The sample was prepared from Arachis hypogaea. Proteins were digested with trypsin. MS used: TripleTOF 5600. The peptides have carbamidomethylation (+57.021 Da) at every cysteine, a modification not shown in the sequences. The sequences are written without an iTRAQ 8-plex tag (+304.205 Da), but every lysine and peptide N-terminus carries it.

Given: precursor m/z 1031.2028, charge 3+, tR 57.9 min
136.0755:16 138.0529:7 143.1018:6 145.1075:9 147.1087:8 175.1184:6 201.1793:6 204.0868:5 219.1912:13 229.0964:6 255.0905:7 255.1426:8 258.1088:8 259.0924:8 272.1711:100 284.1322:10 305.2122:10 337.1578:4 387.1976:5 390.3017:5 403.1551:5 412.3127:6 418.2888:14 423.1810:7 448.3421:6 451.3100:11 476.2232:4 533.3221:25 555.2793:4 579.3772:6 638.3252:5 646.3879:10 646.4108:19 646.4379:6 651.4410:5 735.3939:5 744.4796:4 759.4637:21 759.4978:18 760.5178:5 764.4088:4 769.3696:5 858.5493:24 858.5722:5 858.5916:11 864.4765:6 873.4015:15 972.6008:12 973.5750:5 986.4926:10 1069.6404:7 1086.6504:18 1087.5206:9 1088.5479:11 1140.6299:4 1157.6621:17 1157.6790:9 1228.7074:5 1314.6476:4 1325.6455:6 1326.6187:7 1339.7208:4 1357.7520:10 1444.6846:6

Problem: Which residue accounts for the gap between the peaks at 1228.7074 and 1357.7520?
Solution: Observed 129.0446, residue mass 129.0426, matched to glutamate (E).

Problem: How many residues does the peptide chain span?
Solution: It has 24 residues.

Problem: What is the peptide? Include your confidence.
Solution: IDILVNNAAEQYENITIEEIDDPR
P(correct): 0.99
Other candidates: none found

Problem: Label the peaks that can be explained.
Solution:
| m/z | ion |
|---|---|
| 136.08 | immonium Y |
| 175.12 | y1 |
| 255.14 | y2-NH3 |
| 258.11 | internal EQ |
| 259.09 | internal EE |
| 272.17 | y2 |
| 305.21 | intact tag |
| 387.20 | y3 |
| 390.30 | a1 |
| 418.29 | b1 |
| 533.32 | b2 |
| 646.41 | b3 |
| 759.50 | b4 |
| 858.55 | b5 |
| 873.40 | y7 |
| 972.60 | b6 |
| 986.49 | y8 |
| 1069.64 | b7-NH3 |
| 1086.65 | b7 |
| 1087.52 | y9 |
| 1157.68 | b8 |
| 1228.71 | b9 |
| 1314.65 | y11 |
| 1357.75 | b10 |

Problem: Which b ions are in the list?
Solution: b1, b2, b3, b4, b5, b6, b7, b8, b9 and b10.

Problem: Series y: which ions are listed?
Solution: y1, y2, y3, y7, y8, y9 and y11.

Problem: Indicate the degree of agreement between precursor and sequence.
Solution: +6.5 ppm, based on a calculated m/z of 1031.1961.